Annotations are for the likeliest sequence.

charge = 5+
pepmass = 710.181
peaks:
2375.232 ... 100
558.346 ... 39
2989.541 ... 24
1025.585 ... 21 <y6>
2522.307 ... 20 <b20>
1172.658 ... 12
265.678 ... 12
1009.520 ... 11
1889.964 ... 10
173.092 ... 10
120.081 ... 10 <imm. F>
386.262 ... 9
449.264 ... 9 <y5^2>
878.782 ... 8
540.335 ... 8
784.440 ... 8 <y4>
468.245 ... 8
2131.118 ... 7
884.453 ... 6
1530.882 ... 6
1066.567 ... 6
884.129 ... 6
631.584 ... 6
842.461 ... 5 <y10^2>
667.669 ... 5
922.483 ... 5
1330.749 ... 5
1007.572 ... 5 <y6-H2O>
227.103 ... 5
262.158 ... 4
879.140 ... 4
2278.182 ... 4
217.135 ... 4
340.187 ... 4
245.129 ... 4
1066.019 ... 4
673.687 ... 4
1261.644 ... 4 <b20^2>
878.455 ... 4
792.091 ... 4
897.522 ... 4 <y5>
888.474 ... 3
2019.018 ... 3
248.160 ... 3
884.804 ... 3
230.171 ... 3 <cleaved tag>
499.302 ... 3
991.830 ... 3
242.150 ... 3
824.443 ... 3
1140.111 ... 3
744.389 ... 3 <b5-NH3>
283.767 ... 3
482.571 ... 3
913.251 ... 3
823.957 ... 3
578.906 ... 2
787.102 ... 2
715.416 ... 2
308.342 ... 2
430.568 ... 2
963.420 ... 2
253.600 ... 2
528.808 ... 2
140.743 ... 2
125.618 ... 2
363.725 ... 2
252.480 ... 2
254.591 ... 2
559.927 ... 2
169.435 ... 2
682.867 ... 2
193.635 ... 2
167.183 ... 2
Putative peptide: [+229.1629]-QNSTTTGVSVIM[+15.9949]NTALDK[+229.1629]EGQIFC[+71.0371]SK[+229.1629] - 60%
Observed mass: 3545.869 Da

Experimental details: Sampled organism(s): Mus musculus. The protease used was trypsin. Instrument: LTQ Orbitrap Velos. Fragments with a clear isotope pattern were recalculated as singly charged ions.